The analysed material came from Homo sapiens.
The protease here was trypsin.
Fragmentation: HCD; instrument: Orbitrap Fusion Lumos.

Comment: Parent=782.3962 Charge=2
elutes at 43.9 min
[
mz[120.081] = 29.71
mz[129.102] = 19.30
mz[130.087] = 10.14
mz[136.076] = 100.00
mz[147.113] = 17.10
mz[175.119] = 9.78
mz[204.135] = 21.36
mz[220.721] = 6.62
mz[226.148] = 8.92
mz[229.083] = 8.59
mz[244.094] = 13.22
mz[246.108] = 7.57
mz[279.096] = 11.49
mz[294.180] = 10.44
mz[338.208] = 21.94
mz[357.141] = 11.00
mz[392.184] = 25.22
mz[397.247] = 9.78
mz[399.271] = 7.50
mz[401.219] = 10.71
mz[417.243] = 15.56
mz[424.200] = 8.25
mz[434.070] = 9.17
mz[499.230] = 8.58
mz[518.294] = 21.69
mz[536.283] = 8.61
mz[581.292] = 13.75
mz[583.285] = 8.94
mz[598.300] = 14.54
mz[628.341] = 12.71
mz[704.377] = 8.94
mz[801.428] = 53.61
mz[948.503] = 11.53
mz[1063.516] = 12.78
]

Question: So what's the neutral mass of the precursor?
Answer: 1562.778 Da, which is the difference m/z − 1.00728 multiplied by 2.

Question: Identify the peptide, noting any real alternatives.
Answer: [-17.0265]-QLLYDFPWTNVGK
Confidence in the match: almost certain
Close rivals: none close

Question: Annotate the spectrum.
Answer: [(136.076, "immonium Y"), (801.428, "y7"), (120.081, "immonium F"), (392.184, "internal LYD"), (338.208, "b3"), (518.294, "y5"), (204.135, "y2"), (129.102, "y1-H2O"), (147.113, "y1"), (417.243, "y4"), (598.300, "internal PWTNV"), (1063.516, "y9"), (948.503, "y8"), (279.096, "internal YD"), (401.219, "y7^2+"), (130.087, "y1-NH3"), (704.377, "y6"), (499.230, "internal PWTN")]

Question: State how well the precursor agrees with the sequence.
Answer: Expected m/z 782.3957; deviation +0.6 ppm.

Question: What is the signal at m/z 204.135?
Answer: That's y2 at m/z 204.135, in other words the last 2 residues (GK), charge 1+.